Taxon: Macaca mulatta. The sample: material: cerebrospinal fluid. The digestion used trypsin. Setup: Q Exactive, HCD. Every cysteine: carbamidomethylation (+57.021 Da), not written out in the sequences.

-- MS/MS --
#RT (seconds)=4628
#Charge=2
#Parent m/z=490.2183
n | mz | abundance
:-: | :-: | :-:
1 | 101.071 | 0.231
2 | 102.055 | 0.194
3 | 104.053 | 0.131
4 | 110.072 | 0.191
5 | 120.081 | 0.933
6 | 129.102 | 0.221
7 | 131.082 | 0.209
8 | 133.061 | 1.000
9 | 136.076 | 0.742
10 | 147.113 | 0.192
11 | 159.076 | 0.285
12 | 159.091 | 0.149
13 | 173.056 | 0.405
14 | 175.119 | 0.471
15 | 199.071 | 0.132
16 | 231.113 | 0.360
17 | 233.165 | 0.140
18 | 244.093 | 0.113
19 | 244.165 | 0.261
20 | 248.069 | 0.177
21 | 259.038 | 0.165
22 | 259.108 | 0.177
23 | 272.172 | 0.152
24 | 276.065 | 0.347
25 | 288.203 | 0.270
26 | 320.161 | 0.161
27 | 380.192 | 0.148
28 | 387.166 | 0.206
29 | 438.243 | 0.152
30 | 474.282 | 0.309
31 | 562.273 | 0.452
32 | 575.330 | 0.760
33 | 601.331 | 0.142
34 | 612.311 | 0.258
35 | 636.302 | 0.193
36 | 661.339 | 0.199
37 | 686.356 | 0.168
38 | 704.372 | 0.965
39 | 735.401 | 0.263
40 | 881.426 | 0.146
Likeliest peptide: DCETWLR (prob. 99%)
PTMs: only the fixed ones
Chemical formula: C41H62N12O14S
Explained intensity: 31%
Bonds covered: 5 of 6
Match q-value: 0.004
Residues the ladder does not order: D1-C2
Interpreted peaks: 175.12 -> y1, 288.20 -> y2, 474.28 -> y3, 575.33 -> y4, 704.37 -> y5, 276.07 -> b2, 686.36 -> y5-H2O, 248.07 -> a2, 102.06 -> immonium E, 159.09 -> immonium W